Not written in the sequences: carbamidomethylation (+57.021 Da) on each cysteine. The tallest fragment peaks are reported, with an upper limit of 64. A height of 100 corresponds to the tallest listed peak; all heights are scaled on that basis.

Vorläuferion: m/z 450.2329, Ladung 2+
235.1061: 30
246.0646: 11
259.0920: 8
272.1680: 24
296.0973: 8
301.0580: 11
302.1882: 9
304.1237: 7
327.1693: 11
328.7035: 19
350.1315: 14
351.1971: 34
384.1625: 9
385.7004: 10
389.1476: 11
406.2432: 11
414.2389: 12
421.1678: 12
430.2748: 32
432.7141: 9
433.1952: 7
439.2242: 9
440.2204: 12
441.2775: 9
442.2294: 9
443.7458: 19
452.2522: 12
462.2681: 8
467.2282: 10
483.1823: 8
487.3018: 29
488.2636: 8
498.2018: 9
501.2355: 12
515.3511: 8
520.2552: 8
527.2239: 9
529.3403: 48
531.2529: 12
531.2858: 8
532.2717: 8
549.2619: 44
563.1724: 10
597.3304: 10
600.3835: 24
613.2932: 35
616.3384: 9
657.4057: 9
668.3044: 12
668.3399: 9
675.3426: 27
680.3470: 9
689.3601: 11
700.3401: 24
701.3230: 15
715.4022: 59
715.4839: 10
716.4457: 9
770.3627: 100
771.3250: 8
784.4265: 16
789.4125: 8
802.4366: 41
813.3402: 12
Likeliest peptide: unassigned

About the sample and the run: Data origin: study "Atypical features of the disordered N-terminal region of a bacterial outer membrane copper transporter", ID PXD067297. Origin (species): Caulobacter vibrioides NA1000. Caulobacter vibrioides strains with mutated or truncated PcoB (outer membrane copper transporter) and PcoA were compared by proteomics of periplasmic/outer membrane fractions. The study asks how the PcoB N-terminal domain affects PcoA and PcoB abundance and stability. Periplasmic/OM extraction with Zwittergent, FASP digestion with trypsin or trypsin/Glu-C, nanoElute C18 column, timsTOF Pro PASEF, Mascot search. Experimental condition: strain: NA1000; medium: PYE. Digestion protease: trypsin. The data come from timsTOF Pro.